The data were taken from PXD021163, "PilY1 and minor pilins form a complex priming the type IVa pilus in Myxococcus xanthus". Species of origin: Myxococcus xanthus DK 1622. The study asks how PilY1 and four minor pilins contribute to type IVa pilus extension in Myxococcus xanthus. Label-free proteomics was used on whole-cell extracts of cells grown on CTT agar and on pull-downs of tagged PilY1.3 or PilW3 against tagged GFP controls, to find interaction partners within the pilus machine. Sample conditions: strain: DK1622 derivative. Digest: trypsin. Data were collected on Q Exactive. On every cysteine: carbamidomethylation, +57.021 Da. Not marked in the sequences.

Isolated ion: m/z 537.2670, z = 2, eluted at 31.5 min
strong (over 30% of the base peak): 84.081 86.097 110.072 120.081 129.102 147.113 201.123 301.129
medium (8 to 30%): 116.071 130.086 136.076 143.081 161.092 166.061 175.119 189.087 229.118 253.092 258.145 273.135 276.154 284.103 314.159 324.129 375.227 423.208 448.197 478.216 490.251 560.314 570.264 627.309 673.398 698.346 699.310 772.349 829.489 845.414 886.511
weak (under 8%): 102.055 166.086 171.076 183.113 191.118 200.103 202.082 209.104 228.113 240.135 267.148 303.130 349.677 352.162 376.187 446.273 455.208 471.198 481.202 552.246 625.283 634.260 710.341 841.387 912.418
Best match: DLFAHDVEK
Confidence in the match: very strong
Molecular formula: C48H72N12O16
Calculated mass: 1072.5189 Da
Error: +0.5 ppm
Share of listed intensity explained: 64%
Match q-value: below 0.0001
Source protein: Ribonuclease, Rne/Rng family (MXAN_5640, Q1D0P4)
Species: Myxococcus xanthus
Precursor neutral mass: 1072.519 Da
Residues the ladder does not order: D1-L2
Peak identities: 147.11 y1, 276.15 y2, 375.23 y3, 490.25 y4, 627.31 y5, 314.16 y5^2, 698.35 y6, 349.68 y6^2, 845.41 y7, 423.21 y7^2, 229.12 b2, 376.19 b3, 699.31 b6, 129.10 y1-18, 130.09 y1-17, 258.15 y2-18, 455.21 b8-18^2, 201.12 a2, 209.10 int. AH, 253.09 int. HD, 324.13 int. AHD, 352.16 int. HDV, 471.20 int. FAHD, 481.20 int. HDVE, 84.08 imm K-17, 86.10 imm L/I, 102.06 imm E, 110.07 imm H, 120.08 imm F
Probably co-isolated: STGGVINAVTR (2+, m/z 537.80): 175.12 y1, 189.09 b2, 303.13 b4, 446.27 y4, 560.31 y5, 673.40 y6, 829.49 y8, 886.51 y9